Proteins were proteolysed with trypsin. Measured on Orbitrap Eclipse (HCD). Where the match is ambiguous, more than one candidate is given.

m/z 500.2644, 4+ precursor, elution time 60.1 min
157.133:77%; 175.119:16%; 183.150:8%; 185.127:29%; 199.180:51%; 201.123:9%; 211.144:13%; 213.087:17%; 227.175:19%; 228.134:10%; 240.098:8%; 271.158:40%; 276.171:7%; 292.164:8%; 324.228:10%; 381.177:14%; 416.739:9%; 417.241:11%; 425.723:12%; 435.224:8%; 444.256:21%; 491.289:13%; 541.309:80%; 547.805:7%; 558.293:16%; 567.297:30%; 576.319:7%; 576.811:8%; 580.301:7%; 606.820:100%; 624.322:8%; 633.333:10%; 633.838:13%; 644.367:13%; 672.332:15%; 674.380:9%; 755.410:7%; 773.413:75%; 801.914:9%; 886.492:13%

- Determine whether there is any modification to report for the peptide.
  None to report.

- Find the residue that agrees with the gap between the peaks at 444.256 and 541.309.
  The interval measures 97.053 and matches proline (P), residue mass 97.053.

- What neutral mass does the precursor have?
  In daltons, 1997.028, from (m/z − 1.00728) × 4.

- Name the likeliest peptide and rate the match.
  1) ALNPDFKPPADYKPPATR (prob. 99%)

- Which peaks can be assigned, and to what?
  * 157.133 = a2+
* 175.119 = y1+
* 185.127 = b2+
* 213.087 = int PD
* 228.134 = int LN
* 271.158 = y5++
* 276.171 = int FK
* 292.164 = int YK
* 381.177 = int PPAD
* 416.739 = y7++
* 425.723 = y15++++
* 444.256 = y4+
* 541.309 = y5+
* 558.293 = y10++
* 567.297 = y15+++
* 606.820 = y11++
* 672.332 = int PPADYK
* 801.914 = y14++